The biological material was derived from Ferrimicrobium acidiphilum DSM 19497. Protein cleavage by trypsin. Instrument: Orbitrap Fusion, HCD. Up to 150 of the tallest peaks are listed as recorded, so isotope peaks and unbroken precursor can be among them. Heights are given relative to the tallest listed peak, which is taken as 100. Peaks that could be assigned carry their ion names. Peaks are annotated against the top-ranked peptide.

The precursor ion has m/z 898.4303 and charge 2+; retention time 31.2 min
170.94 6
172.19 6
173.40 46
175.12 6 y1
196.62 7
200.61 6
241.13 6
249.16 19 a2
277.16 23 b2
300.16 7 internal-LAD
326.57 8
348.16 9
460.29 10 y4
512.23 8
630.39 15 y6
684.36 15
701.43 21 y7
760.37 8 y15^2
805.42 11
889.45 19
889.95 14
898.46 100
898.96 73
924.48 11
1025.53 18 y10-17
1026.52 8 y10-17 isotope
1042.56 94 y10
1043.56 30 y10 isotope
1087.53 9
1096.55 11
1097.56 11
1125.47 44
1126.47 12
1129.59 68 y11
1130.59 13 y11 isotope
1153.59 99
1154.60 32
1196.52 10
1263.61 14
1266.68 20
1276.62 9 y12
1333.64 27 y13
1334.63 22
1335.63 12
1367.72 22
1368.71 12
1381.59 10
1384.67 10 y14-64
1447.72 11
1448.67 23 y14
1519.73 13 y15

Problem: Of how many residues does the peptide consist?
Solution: Its length is 17 residues.

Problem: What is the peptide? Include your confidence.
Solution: YLADGM[+15.9949]SPEDAGITAIR (confidence 99%)